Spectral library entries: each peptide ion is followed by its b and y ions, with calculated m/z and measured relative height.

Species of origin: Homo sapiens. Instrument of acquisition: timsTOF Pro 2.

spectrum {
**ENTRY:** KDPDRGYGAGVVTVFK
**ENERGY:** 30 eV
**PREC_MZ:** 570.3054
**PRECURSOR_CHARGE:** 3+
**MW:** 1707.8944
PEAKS
244.129 [40](b2) 294.181 [28](y2) 480.730 [45](b9++) 494.297 [29](y4) 593.366 [48](y5)
658.833 [95](b13++) 733.394 [46](y14++) 749.456 [51](y7) 790.907 [100](y15++) 877.514 [38](y9)
960.453 [63](b9) 1017.475 [29](b10) 1116.543 [25](b11) 1316.659 [17](b13)
}

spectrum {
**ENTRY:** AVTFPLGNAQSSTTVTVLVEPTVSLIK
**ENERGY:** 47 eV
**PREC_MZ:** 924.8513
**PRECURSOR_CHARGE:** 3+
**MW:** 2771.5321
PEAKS
272.160 [44](b3) 373.281 [23](y3) 419.229 [63](b4) 460.313 [18](y4) 516.282 [30](b5)
559.381 [18](y5) 629.366 [15](b6) 686.387 [20](b7) 757.482 [100](y7) 800.430 [21](b8)
871.467 [25](b9) 886.524 [21](y8) 887.514 [15](y17++) 985.593 [38](y9) 999.526 [26](b10)
1072.594 [32](y21++) 1086.558 [17](b11) 1098.677 [22](y10) 1177.662 [22](y23++) 1197.745 [13](y11)
1274.638 [26](b13) 1298.793 [15](y12)
}

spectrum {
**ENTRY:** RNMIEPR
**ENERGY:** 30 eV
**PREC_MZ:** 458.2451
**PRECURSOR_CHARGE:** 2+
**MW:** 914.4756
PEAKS
271.151 [100](b2) 644.318 [57](b5) 645.339 [47](y5) 741.371 [57](b6) 759.382 [52](y6)
}

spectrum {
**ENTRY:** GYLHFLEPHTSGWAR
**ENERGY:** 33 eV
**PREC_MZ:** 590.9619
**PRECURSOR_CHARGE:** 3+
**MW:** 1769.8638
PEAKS
407.701 [82](y7++) 456.228 [79](y8++) 471.235 [45](b4) 489.257 [58](y4) 520.749 [81](y9++)
547.775 [67](b9++) 576.289 [90](y5) 577.291 [27](y10++) 598.298 [95](b10++) 618.303 [70](b5)
641.814 [63](b11++) 650.825 [48](y11++) 670.325 [49](b12++) 677.337 [100](y6) 719.355 [53](y12++)
731.388 [27](b6) 775.897 [68](y13++) 814.395 [48](y7) 860.430 [54](b7) 911.448 [47](y8)
957.483 [6](b8) 1040.491 [37](y9) 1153.575 [57](y10)
}

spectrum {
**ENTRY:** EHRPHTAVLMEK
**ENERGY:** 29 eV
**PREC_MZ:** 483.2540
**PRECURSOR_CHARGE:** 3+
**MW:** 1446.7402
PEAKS
407.196 [45](y3) 415.207 [54](b7++) 513.276 [57](y9++) 520.280 [100](y4) 829.406 [49](b7)
1025.545 [49](y9)
}

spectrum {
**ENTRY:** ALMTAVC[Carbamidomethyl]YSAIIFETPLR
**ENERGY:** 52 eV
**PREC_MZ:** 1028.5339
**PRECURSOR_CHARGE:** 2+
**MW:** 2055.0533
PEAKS
385.256 [71](y3) 417.217 [98](b4) 486.303 [56](y4) 488.254 [69](b5) 587.322 [35](b6)
615.346 [100](y5) 747.353 [21](b7) 762.414 [95](y6) 875.499 [61](y7) 910.416 [85](b8)
988.583 [42](y8) 997.448 [41](b9) 1059.620 [48](y9) 1068.485 [39](b10) 1146.652 [55](y10)
1309.715 [28](y11) 1469.746 [30](y12) 1639.851 [39](y14)
}